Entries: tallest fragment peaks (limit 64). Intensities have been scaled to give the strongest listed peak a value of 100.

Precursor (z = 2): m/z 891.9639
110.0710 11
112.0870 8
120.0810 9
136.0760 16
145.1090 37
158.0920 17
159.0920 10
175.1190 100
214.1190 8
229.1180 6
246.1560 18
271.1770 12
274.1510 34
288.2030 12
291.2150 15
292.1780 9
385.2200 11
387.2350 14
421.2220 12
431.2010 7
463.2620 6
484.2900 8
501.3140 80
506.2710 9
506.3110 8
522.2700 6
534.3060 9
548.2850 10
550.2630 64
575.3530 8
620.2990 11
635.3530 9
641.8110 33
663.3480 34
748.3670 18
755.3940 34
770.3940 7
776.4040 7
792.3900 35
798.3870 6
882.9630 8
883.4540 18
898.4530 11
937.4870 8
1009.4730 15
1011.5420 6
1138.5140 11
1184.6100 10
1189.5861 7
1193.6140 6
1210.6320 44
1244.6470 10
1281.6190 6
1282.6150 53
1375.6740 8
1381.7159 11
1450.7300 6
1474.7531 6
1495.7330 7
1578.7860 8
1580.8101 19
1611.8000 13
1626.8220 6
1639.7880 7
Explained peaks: 175.1190 y1 +R | 288.2030 y2 +L | 501.3140 y4 +VN | 755.3940 y12^2+ | 274.1510 b1 +(itraq4)-E | 387.2350 b2 +L | 534.3060 b3 +F | 776.4040 b5 +QN | 1282.6150 b9 | 1495.7330 b11 +VN | 158.0920 y1-17 | 271.1770 y2-17 | 385.2200 y3-17 | 484.2900 y4-17 | 748.3670 y6-18 | 246.1560 a1 | 506.3110 a3 | 882.9630 precursor-18^2+ | 883.4540 precursor-17^2+ | 214.1190 internal-VN | 112.0870 imm R-17 | 120.0810 imm F | 145.1090 intact tag
Putative peptide: (itraq4)-ELFQNQLQDVNLR with a sodium ion in place of a proton (+21.982 Da); the site is not settled (prob. 0.90)
Protein: Dipeptidase 3 (Dpep3, Q9DA79) | Species: Mus musculus | Observed mass: 1781.913 Da

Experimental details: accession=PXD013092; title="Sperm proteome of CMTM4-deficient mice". Organism(s): Mus musculus. Conditions of this sample: material: sperm; itraq mix: Cmtm4 knockout and wild type. Digestion was done with trypsin. Acquisition instrument: Q Exactive.